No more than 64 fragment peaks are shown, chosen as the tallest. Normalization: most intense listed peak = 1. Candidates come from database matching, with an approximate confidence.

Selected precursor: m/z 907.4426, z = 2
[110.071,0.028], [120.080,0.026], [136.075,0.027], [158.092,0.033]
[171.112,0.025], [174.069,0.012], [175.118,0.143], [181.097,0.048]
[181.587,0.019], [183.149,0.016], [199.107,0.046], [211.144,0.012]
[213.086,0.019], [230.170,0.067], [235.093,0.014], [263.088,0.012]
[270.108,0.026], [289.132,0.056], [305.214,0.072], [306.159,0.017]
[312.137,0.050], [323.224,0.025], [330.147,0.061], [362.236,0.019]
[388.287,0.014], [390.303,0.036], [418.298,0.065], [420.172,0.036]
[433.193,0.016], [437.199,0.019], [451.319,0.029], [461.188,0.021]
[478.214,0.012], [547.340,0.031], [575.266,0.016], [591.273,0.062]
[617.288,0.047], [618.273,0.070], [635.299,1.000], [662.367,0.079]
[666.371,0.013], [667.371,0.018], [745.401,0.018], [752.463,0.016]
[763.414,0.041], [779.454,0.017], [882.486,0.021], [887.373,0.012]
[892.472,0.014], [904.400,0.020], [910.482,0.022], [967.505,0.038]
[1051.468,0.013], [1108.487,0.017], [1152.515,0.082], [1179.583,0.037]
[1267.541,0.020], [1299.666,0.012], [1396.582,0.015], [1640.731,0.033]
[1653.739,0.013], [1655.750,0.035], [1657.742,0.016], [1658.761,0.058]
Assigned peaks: y_1 at 175.118, y_2 at 306.159, y_3 at 437.199, y_5 at 635.299, y_8 at 904.400, y_9 at 1051.468, y_10 at 1152.515, y_11 at 1267.541, y_12 at 1396.582, b_1 at 418.298, b_2 at 547.340, b_3 at 662.367, b_4 at 763.414, b_5 at 910.482, b_6 at 967.505, b_8 at 1179.583, y_1-17 at 158.092, y_2-17 at 289.132, y_3-17 at 420.172, y_5-18 at 617.288, y_5-17 at 618.273, y_8-17 at 887.373, b_4-18 at 745.401, b_5-18 at 892.472, a_1 at 390.303, a_5 at 882.486, int PT-28 at 171.112, int PT-18 at 181.097, int PT at 199.107, int PD at 213.086, int MM-28 at 235.093, int MM at 263.088, int GPD at 270.108, int PTM-18 at 312.137, int PTM at 330.147, int PTMM at 461.188, immonium F at 120.080, whole tag at 305.214
Potential peptides:
1) [TMTpro]-LEDTFGPDPTMMR: 99%
Matched intensity: 79%
Protein: CCN family member 2 (Ccn2, P29268)
Protein positions: 183-195
Neutral mass: 1812.871 Da
Order not fixed by the main ion series: P7-D8, P9-T10

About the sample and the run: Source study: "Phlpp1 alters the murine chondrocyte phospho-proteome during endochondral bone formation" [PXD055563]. The sample material stems from Mus musculus. Recorded for this sample: material: chondrocytes; extract: total protein (unenriched); fraction: 09. Proteins were cut into peptides with trypsin. The measurements were made on Orbitrap Fusion Lumos.